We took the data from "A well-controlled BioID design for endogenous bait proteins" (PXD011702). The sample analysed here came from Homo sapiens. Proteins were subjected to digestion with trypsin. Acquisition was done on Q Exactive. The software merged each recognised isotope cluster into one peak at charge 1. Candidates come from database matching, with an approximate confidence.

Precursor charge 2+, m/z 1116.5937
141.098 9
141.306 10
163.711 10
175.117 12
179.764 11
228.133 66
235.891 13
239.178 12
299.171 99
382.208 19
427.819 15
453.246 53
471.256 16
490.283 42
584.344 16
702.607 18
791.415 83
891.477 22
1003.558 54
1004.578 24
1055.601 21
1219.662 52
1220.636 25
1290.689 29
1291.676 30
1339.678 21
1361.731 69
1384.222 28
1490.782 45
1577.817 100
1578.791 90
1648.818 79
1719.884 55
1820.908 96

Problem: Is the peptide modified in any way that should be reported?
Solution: Negative.

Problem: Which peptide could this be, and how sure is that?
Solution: INALTAASEAACLIVSVDETIK
Assignment confidence: confident, 99%

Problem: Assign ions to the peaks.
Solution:
228.13 → b2
299.17 → b3
490.28 → y4
584.34 → b6
791.42 → y7
1003.56 → y9
1219.66 → y11
1290.69 → y12
1361.73 → y13
1490.78 → y14
1577.82 → y15
1648.82 → y16
1719.88 → y17
1820.91 → y18

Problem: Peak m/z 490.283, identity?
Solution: The signal at m/z 490.283 corresponds to y4, namely the last 4 residues (ETIK), charge 1+.

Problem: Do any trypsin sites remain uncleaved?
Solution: It has none.